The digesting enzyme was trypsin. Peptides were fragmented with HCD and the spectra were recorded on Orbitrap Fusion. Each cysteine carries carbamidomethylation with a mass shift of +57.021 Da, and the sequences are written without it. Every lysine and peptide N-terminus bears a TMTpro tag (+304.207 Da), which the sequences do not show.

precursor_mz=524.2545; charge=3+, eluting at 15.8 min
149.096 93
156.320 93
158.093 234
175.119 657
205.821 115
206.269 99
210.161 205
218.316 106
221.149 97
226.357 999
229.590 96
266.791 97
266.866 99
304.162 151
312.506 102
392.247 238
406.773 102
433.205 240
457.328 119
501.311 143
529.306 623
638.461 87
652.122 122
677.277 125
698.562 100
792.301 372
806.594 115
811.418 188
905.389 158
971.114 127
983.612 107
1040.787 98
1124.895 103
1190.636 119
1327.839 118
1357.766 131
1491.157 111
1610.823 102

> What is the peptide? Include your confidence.
SHHLDEDEER (99%)

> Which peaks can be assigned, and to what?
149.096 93 n/a
156.320 93 n/a
158.093 234 y1-NH3
175.119 657 y1
205.821 115 n/a
206.269 99 n/a
210.161 205 n/a
218.316 106 n/a
221.149 97 n/a
226.357 999 n/a
229.590 96 n/a
266.791 97 n/a
266.866 99 n/a
304.162 151 y2
312.506 102 n/a
392.247 238 b1
406.773 102 n/a
433.205 240 y3
457.328 119 n/a
501.311 143 a2
529.306 623 b2
638.461 87 n/a
652.122 122 n/a
677.277 125 y5
698.562 100 n/a
792.301 372 y6
806.594 115 n/a
811.418 188 n/a
905.389 158 y7
971.114 127 n/a
983.612 107 n/a
1040.787 98 n/a
1124.895 103 n/a
1190.636 119 n/a
1327.839 118 n/a
1357.766 131 n/a
1491.157 111 n/a
1610.823 102 n/a